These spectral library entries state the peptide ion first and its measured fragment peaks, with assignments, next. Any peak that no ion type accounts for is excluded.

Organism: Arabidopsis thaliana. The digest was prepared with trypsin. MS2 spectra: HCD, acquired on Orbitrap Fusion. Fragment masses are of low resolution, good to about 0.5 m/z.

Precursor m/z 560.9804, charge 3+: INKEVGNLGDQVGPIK
211.12: 9 "b2-17",
340.22: 7 "y3-17",
356.10: 17 "b3",
357.20: 24 "y3",
414.26: 54 "y4",
415.25: 18 "y4 iso1",
467.27: 6 "b4-18",
468.15: 6 "b4-17",
513.53: 42 "y5",
520.80: 10 "y10^2 or b10^2",
584.33: 14 "b5",
624.36: 13 "y6-17 or b6-17",
641.32: 33 "y6 or b6",
737.33: 8 "b7-18",
738.29: 24 "b7-17 or y7-18",
755.30: 27 "b7",
756.35: 25 "y7",
784.28: 11 "y15^2",
813.43: 100 "y8",
814.44: 55 "y8 iso1",
926.51: 16 "y9",
927.51: 10 "y9 iso1"
Confidence: confident

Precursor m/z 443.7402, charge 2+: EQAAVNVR
230.16: 4 "a2",
240.09: 45 "b2-18",
258.03: 13 "b2",
274.12: 16 "y2",
311.01: 30 "b3-18",
329.05: 3 "b3",
370.23: 9 "y3-18",
388.20: 48 "y3",
389.17: 7 "y3 iso1",
470.23: 3 "y4-17",
487.29: 65 "y4",
488.27: 15 "y4 iso1",
558.41: 41 "y5",
629.39: 100 "y6",
630.34: 46 "y6 iso1",
740.36: 18 "y7-17",
741.38: 5 "y7-17 iso1",
757.36: 12 "y7"
Confidence: confident

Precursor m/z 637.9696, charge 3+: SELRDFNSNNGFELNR
217.06: 34 "b2",
272.21: 7 "y2-17",
289.07: 22 "y2",
402.22: 45 "y3",
403.23: 15 "y3 iso1",
475.11: 8 "b8^2",
513.29: 14 "y4-18",
531.25: 100 "y4",
589.20: 15 "b10^2",
601.23: 11 "b5",
660.41: 16 "y5-18",
678.33: 46 "y5",
679.38: 21 "y5 iso1",
735.38: 56 "y6",
748.34: 21 "b6",
749.24: 11 "b6 iso1",
834.38: 14 "a7",
848.65: 21 "y14^2",
849.47: 40 "y7",
862.37: 28 "b7",
863.34: 19 "b7 iso1",
949.35: 13 "b8",
950.46: 10 "b8 iso1",
963.37: 12 "y8",
1046.43: 8 "b9-17",
1063.52: 12 "b9",
1217.51: 9 "b11-17",
1234.39: 8 "b11"
Confidence: confident